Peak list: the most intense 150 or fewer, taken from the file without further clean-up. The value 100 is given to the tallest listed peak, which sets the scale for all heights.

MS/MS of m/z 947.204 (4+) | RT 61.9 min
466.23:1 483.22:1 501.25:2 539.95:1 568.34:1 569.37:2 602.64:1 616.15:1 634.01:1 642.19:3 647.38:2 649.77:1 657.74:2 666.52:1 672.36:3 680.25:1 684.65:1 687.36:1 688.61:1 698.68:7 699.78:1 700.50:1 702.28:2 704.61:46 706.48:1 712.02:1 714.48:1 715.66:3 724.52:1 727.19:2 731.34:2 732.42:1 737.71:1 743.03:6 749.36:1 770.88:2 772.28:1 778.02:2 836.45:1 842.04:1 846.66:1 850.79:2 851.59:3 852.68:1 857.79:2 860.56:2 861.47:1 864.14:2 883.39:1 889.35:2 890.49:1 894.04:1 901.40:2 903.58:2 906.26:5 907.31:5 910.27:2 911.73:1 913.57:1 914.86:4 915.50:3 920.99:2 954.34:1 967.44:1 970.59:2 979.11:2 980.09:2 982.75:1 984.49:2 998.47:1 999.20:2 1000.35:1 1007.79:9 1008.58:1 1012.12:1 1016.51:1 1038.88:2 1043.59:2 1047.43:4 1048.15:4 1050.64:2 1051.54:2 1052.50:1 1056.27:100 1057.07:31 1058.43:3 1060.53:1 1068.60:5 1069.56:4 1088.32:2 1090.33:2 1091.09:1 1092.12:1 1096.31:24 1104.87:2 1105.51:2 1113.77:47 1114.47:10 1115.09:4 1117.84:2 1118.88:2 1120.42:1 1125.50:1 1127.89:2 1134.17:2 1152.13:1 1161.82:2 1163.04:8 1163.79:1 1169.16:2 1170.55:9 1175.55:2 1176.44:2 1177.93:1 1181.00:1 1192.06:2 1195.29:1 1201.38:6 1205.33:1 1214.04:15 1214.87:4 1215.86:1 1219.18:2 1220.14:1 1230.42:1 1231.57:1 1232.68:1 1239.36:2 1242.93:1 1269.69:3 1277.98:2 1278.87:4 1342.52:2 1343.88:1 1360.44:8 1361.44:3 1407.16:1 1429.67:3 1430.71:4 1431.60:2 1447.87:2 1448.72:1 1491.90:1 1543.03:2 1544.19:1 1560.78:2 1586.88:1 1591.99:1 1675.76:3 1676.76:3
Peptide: AND[Dehydrated]SLKLSQEYESIDPGQQFTWEHSNLEANKPK
Confidence: 20%
Other possibilities: ANDSLKLS[Dehydrated]QEYESIDPGQQFTWEHSNLEANKPK, 20%; ANDS[Dehydrated]LKLSQEYESIDPGQQFTWEHSNLEANKPK, 20%; ANDSLKLSQE[Dehydrated]YESIDPGQQFTWEHSNLEANKPK, 15%
Matched peaks, taking the likeliest candidate: y18++ = 1056.27, y19++ = 1113.77, y18+++ = 704.61, y28-H2O+++ or y28-NH3+++ = 1096.31, y21++ or b32+++ = 1214.04, y17++ = 1007.79, y20++ = 1170.55, y30-NH3+++ or y30-H2O+++ = 1163.04, b10+ = 1068.60, b13-NH3+ = 1430.71, b10+ isotope = 1069.56, b15+ = 1675.76, b13-H2O+ = 1429.67, b15+ isotope = 1676.76, b19++ = 1043.59, b13+ = 1447.87, b13-NH3+ isotope = 1431.60, b13+ isotope = 1448.72

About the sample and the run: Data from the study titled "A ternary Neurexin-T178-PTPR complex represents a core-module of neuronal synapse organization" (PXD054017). Species in the dataset: Mus musculus and Rattus norvegicus. Conditions of this sample: material: brain membrane fraction; treatment: affinity purification with anti-PTPRS; method: Orbitrap Elite, CID top10. Digestion enzyme: trypsin. The technique used to fragment the peptides was CID. Fragment tolerance: 0.5 m/z.